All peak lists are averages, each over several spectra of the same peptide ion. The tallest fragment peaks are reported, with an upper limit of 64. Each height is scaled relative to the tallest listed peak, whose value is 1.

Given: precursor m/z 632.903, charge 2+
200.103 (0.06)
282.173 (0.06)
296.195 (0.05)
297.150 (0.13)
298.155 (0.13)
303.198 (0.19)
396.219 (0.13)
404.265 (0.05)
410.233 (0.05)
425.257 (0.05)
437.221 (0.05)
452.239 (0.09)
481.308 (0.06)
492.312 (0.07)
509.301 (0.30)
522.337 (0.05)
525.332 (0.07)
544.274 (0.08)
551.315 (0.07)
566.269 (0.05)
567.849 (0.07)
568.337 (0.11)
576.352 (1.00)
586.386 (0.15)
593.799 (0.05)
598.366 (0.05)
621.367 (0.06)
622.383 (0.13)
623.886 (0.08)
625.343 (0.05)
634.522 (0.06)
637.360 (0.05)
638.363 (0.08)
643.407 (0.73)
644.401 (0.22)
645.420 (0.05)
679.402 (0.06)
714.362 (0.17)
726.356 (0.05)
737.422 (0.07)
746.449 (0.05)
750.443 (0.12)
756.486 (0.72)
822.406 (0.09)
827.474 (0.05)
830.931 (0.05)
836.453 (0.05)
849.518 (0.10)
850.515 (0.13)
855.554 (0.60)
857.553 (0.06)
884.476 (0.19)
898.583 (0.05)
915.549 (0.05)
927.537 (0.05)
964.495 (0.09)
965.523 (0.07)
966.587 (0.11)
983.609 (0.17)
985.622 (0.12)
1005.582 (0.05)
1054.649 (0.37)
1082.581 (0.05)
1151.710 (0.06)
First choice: IPAQVIGAVLGVK, 99%
Matched intensity: 67%
Bond coverage: 10 of 12
Source protein: Aquaporin SIP2-1 (SIP2-1, Q9ATM1)
Protein positions: 102-114
Protein's organism: Zea mays
Identified fragments:
  200.103 internal AQ
  282.173 b3
  297.150 internal PAQ
  303.198 y3
  396.219 internal PAQV
  410.233 b4
  481.308 a5
  492.312 y10++
  509.301 b5
  567.849 y12-NH3++
  576.352 y12++
  586.386 y6
  622.383 b6
  623.886 precursor-H2O++
  643.407 y7
  644.401 y7 isotope
  679.402 b7
  750.443 b8
  756.486 y8
  849.518 b9
  855.554 y9
  966.587 y10-NH3
  983.609 y10
  1054.649 y11
  1151.710 y12

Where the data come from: The sample material stems from Zea mays. Fragmentation technique: CID.